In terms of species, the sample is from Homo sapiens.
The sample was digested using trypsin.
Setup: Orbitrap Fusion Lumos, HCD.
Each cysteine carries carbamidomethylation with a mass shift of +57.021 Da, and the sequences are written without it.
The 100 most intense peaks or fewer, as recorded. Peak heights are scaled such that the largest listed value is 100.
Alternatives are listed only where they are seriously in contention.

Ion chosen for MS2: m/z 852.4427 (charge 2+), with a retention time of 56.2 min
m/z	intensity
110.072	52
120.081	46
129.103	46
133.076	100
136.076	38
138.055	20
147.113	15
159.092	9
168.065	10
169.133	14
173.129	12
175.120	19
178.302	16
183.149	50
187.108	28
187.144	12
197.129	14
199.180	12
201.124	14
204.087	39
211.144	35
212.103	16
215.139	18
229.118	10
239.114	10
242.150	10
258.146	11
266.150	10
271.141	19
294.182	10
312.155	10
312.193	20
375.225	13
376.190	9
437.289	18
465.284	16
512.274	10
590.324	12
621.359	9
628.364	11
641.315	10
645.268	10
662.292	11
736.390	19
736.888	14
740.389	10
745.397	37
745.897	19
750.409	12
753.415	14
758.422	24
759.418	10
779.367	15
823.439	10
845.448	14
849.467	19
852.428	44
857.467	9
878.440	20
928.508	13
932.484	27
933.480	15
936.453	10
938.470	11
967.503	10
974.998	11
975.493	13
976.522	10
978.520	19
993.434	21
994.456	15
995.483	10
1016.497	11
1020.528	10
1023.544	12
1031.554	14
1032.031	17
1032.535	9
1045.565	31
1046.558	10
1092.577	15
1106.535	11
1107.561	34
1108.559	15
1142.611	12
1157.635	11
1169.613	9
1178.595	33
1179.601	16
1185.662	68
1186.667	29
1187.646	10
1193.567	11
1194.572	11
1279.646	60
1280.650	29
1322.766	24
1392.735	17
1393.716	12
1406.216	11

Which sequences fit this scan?
DVPLTAEEVEFVVEK
Confidence: very high, 99%

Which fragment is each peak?
120.081 imm(F)
129.103 y1-H2O
147.113 y1
187.108 a2
258.146 y2-H2O
294.182 internal-PLT-H2O
312.155 b3
312.193 internal-PLT
375.225 y3
376.190 internal-VEF
512.274 internal-PLTAE
621.359 y5
641.315 internal-PLTAEE
736.390 y13-H2O²⁺
736.888 y13-H2O²⁺ M+1
745.397 y13²⁺
745.897 y13²⁺ M+1
750.409 y6
849.467 y7
978.520 y8
1107.561 y9
1108.559 y9 M+1
1178.595 y10
1179.601 y10 M+1
1279.646 y11
1280.650 y11 M+1
1392.735 y12